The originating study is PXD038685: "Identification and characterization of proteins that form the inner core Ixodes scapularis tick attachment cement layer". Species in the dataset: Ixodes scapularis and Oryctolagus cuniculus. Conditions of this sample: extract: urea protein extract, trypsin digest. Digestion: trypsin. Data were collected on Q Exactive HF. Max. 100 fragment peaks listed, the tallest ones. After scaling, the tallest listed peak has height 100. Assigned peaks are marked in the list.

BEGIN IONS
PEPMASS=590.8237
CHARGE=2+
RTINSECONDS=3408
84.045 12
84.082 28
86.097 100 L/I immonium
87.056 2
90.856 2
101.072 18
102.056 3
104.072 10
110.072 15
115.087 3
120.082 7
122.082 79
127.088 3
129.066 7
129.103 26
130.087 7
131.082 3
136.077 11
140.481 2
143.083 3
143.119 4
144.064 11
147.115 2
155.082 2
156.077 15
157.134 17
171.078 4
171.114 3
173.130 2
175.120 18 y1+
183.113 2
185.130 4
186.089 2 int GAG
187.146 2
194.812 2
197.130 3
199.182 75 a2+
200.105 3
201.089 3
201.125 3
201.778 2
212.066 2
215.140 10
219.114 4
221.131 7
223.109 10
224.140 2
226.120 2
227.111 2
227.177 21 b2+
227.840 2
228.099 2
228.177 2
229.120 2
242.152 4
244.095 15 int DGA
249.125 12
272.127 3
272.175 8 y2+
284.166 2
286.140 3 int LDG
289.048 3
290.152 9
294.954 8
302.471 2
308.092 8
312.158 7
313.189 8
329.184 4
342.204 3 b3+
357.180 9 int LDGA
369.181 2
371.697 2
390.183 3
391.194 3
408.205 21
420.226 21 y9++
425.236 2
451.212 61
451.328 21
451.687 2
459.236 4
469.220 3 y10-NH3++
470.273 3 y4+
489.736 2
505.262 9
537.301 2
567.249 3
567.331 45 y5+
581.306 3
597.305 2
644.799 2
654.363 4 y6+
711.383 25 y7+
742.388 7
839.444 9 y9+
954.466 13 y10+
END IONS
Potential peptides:
#1 LLDGAGSPPTPR (99%)
Mods: none
Elemental formula: C51H85N15O17
Monoisotopic mass: 1179.6248 Da
Error: +6.8 ppm
Backbone bonds with an ion: 8 of 11
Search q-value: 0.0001
Taxon: Ixodes scapularis
Residues whose order the peaks leave open: G4-A5, P9-T10